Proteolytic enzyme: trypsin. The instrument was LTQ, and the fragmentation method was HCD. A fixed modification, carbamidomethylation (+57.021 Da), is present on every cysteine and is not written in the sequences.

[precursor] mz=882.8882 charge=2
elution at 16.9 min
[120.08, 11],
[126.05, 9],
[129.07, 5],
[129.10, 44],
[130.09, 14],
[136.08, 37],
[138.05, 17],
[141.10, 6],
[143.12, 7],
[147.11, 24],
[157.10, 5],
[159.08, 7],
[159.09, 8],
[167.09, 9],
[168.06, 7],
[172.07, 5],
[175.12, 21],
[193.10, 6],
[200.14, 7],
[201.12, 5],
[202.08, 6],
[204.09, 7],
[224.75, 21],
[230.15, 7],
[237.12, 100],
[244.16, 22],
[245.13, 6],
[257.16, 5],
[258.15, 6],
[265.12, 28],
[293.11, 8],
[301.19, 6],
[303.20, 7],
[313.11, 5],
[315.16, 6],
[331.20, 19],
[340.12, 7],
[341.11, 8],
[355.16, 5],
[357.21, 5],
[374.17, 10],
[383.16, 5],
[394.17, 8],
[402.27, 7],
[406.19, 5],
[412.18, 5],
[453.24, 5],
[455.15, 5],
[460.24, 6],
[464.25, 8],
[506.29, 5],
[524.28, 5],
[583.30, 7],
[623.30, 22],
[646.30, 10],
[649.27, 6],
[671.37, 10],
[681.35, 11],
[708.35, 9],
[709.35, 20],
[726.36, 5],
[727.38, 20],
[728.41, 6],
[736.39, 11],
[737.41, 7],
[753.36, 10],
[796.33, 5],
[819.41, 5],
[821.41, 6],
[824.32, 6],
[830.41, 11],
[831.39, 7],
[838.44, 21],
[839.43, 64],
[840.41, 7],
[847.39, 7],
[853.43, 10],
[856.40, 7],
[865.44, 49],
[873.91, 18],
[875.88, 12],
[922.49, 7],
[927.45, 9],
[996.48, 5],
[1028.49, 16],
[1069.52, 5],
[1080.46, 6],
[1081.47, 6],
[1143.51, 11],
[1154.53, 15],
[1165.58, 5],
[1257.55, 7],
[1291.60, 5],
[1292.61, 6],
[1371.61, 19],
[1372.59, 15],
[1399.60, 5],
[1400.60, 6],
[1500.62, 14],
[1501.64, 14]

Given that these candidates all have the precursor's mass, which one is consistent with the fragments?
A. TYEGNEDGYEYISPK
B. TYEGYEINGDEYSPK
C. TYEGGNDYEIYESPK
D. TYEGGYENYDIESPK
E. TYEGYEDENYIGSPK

C, which is TYEGGNDYEIYESPK.

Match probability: 90%
Fragment matches: 147.11: y1 | 244.16: y2 | 331.20: y3 | 460.24: y4 | 623.30: y5 | 736.39: y6 | 1028.49: y8 | 1143.51: y9 | 1257.55: y10 | 1371.61: y12 | 1500.62: y13 | 265.12: b2 | 129.10: y1-H2O | 130.09: y1-NH3 | 649.27: y11-NH3²⁺ | 237.12: a2 | 406.19: internal YEI | 136.08: Y immonium